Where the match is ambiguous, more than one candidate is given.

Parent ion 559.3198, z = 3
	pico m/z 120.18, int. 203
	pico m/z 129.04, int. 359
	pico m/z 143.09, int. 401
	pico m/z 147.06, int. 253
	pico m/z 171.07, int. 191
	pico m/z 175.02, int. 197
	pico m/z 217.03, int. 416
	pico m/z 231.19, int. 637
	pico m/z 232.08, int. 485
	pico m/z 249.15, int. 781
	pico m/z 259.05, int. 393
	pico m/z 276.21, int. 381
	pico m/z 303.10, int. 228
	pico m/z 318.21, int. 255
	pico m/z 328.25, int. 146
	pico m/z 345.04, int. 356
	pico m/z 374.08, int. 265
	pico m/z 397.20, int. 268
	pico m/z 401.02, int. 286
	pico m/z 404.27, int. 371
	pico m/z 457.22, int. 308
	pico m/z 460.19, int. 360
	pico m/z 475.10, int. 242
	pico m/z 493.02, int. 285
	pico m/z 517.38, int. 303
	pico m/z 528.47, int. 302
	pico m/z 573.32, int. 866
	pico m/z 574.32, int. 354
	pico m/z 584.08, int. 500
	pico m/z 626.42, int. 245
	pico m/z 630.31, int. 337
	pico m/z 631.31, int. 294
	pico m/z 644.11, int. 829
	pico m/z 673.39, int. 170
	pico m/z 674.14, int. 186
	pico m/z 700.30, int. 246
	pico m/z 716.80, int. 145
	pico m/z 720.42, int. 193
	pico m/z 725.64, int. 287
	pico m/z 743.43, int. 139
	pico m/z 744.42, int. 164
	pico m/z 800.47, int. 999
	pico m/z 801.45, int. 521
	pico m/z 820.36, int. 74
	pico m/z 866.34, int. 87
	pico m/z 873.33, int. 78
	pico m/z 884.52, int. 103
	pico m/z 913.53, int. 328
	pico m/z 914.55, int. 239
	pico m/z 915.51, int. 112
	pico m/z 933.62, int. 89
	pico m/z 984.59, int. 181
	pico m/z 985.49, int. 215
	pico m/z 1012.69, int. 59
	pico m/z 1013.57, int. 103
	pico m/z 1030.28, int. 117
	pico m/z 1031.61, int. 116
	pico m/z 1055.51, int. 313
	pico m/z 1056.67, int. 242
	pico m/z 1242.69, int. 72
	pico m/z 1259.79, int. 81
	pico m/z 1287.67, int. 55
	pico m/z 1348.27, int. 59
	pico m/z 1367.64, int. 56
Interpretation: EFLCQAALGLILKEK (confidence 99%)
Mods: none | Formula: C77H130N18O21S | Monoisotopic mass: 1674.9379 Da | Matched intensity: 49% | Backbone bonds with an ion: 12 of 14 | From protein: Methylcrotonoyl-CoA carboxylase subunit alpha, mitochondrial (mccc1.S, Q6GMB7) | Order not shown by the fragments: E1-F2, C4-Q5
Peak annotations:
147.06  y1
276.21  y2
404.27  y3
517.38  y4
630.31  y5
743.43  y6
800.47  y7
401.02  y7(2+)
913.53  y8
457.22  y8(2+)
984.59  y9
1055.51  y10
528.47  y10(2+)
644.11  y12(2+)
700.30  y13(2+)
933.62  b9
129.04  y1-H2O
475.10  b4-H2O
674.14  b6-H2O
249.15  a2
493.02  y9(2+) or b4
120.18  imm. F
801.45  y7 M+1
914.55  y8 M+1
1056.67  y10 M+1

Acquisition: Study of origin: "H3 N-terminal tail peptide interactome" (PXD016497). Sample from Xenopus laevis. Peptides were produced with trypsin as the protease. Instrument and fragmentation method: Orbitrap Fusion, HCD. Fragment m/z values are accurate only to about 0.5.